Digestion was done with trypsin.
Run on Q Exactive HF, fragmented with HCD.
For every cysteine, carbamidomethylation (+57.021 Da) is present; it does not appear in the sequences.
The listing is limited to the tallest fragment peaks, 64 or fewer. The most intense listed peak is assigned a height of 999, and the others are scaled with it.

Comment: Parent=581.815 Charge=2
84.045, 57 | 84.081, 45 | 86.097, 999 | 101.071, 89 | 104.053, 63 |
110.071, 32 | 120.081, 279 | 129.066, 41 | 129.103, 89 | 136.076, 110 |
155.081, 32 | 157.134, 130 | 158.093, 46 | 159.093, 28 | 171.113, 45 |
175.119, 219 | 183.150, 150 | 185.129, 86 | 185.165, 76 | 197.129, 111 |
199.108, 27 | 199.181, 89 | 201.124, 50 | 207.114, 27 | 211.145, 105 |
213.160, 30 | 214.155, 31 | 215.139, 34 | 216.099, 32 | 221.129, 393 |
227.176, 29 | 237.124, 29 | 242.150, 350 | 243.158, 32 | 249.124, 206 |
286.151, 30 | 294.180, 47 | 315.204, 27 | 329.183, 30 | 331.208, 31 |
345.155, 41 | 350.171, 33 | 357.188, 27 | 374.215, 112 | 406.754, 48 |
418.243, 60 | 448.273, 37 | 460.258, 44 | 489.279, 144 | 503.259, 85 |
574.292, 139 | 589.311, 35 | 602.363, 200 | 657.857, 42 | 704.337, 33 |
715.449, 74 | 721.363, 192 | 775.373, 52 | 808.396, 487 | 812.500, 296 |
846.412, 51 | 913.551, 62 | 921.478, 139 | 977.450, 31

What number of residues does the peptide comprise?
Length: 11 residues.

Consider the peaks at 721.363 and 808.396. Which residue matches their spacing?
The two peaks differ by 87.033; this matches serine (S), residue mass 87.032.

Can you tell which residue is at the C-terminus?
R, that is, arginine.

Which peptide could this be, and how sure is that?
GALLSFAEAQR (confidence 99%)

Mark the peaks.
86.097 Imm-L/I; 808.396 y7; 242.150 b3; 120.081 Imm-F; 175.119 y1; 721.363 y6; 921.478 y8; 574.292 y5; 157.134 int. AL-CO; 374.215 y3; 199.181 int. LL-CO; 101.071 a2; 185.129 int. AL; 503.259 y4; 84.045 Imm-E-H2O; 201.124 int. LS; 158.093 y1-NH3; 129.066 b2; 704.337 y6-NH3; 214.155 a3; 286.151 y2-NH3; 227.176 int. LL; 357.188 y3-NH3

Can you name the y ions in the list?
y1, y3, y4, y5, y6, y7 and y8.

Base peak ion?
The annotation at m/z 86.097 is Imm-L/I, which stands for the immonium ion of leucine or isoleucine.

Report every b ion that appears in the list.
b2 and b3.